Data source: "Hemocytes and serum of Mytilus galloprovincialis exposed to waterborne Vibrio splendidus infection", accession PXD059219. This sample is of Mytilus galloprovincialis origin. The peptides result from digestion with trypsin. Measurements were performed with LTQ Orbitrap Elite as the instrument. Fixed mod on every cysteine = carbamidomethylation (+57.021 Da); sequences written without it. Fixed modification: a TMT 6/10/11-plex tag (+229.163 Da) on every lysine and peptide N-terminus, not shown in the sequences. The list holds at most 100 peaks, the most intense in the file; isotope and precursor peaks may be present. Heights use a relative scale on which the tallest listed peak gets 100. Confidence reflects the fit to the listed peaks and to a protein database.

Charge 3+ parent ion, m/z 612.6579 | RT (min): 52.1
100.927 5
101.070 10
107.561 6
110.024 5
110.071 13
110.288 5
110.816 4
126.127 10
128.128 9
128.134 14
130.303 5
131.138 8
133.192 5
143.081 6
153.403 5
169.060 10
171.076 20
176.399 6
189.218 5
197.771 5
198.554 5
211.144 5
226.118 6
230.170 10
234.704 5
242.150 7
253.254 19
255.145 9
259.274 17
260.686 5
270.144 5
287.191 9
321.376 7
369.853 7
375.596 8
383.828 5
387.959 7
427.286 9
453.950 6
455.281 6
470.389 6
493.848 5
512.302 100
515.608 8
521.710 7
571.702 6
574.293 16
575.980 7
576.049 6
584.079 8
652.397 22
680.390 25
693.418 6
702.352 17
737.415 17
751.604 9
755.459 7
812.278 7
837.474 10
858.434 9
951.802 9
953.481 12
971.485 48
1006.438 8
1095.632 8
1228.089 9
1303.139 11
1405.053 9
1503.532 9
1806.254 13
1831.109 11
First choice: GPAGPAGQP[Oxidation]GVQGTSGPR
Confidence in the match: 90%
PTMs: oxidation on P9 | Molecular formula: C74[13C]4H127N24[15N]O26 | Share of listed intensity explained: 49% | Bond coverage: 9 of 17 | Protein match: Collagen, type V/XI/XXIV/XXVII, alpha (MGAL_10B040765, A0A8B6G747) | Protein's organism: Mytilus galloprovincialis
Assigned peaks:
mz,ion
574.29,y6
702.35,y7
858.43,y9
971.49,y10
287.19,b1
455.28,b3
512.30,b4
680.39,b6
737.42,b7
255.15,y2-17
953.48,y10-18
427.29,a3
652.40,a6
226.12,internal-PAG
270.14,internal-P[Oxidation]GV
101.07,Imm-Q
230.17,cleaved tag
126.13,tag reporter
128.13,tag reporter
128.13,tag reporter
131.14,tag reporter